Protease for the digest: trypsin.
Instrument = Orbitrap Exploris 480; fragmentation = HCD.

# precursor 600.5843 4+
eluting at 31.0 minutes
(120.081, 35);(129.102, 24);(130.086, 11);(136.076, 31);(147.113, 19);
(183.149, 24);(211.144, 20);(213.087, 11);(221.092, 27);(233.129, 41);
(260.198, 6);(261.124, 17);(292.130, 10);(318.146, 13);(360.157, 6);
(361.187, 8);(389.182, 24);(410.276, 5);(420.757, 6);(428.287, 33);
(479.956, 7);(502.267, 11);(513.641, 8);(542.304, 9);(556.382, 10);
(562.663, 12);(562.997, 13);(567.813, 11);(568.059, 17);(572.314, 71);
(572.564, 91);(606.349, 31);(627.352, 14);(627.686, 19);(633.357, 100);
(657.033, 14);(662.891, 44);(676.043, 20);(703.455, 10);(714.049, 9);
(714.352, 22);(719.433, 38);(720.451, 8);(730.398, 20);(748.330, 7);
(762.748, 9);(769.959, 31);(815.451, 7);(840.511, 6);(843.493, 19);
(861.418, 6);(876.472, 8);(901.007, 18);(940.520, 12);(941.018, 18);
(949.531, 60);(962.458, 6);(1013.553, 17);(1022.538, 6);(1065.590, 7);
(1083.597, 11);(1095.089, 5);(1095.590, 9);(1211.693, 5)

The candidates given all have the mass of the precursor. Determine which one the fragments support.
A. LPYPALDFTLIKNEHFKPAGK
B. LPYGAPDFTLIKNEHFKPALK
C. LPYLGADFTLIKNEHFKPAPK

Answer: B

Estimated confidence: very strong
Peak annotations: y1 147.113; y2 260.198; y4 428.287; y5 556.382; y6 703.455; y7 840.511; y7^2 420.757; y9 1083.597; y9^2 542.304; y10 1211.693; y10^2 606.349; y11^2 662.891; y12^2 719.433; y12^3 479.956; y13^2 769.959; y13^3 513.641; y14^2 843.493; y14^3 562.663; y15^2 901.007; y16^2 949.531; y16^3 633.357; y17^3 657.033; y18^2 1013.553; y18^3 676.043; y19^2 1095.089; y19^3 730.398; y20^3 762.748; y20^4 572.314; b2 211.144; b5 502.267; b7 714.352; b8 861.418; b9 962.458; b19^3 714.049; y1-18 129.102; y1-17 130.086; y4-18 410.276; y9-18 1065.590; y16-18^2 940.520; y16-17^2 941.018; a2 183.149; internal-PD 213.087; internal-YG 221.092; internal-PY-28 233.129; internal-PY 261.124; internal-YGA 292.130; internal-PYG 318.146; internal-PDF 360.157; internal-PYGA 389.182; Imm-F 120.081; Imm-Y 136.076; y14^3 iso1 562.997; y20^4 iso1 572.564; y19^2 iso1 1095.590